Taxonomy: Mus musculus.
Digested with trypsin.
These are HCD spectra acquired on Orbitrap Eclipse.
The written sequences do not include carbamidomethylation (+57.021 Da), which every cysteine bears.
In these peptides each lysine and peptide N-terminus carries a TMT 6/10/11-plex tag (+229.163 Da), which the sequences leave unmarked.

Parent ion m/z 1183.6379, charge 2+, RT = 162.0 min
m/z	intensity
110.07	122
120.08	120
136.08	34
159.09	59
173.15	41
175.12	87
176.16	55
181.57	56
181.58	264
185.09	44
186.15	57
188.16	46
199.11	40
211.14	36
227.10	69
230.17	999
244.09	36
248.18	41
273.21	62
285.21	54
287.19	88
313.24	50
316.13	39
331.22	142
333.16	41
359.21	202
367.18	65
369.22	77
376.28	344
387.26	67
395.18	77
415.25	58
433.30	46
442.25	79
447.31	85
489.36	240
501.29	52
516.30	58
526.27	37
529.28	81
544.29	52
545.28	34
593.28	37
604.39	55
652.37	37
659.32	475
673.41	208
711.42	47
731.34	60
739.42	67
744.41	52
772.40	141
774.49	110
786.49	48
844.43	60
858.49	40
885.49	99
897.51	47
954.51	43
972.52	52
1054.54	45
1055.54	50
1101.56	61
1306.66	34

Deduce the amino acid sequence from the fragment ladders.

The neutral mass is 2365.261 Da for the 2+ precursor at m/z 1183.6379.

y fragments, read from the C-terminus, starting with one water and one proton (19.018):
y1 376.28: +357.26 = K(+229.16)
y2 447.31: +71.03 = A
y4 673.41: +226.10 = a gap that fits E + P (order open)
y5 786.49: +113.08 = L/I
MH+ - last y ion: 1579.78 = a stretch that the mass alone does not identify

The b ions, taken from the N-terminus, build up from a proton (1.007):
b1 287.19: +286.18 = G with the terminal +229.16
b2 415.25: +128.06 = Q
b3 544.29: +129.04 = E
b4 659.32: +115.03 = D
b5 772.40: +113.08 = L/I
b6 885.49: +113.09 = L/I
b7 972.52: +87.03 = S
b8 1101.56: +129.04 = E

Given the precursor mass, the b ion at 1101.56 and the y ion at 786.49 break bonds that are 479.23 apart: a stretch that the mass alone does not identify

So far the sequence reads GQEDLLSE[479.23 Da]L[226.10 Da]AK, with masses in place of the unread parts. L is written for L/I.

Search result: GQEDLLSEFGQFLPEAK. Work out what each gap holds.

479.23: FGQF, 479.217 by calculation
226.10: PE, 226.095 by calculation
Whole peptide: calculated 2365.257 Da, measured 2365.261.

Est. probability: 99%
Peak identities: Imm-F (120.08), tag ion (230.17), b1 (287.19), internal FGQ (333.16), y1 (376.28), a2 (387.26), b2 (415.25), y2 (447.31), a3 (516.30), b3 (544.29), b4 (659.32), y4 (673.41), a5 (744.41), b5 (772.40), y5 (786.49), b6 (885.49), b7-18 (954.51), b7 (972.52), b8 (1101.56)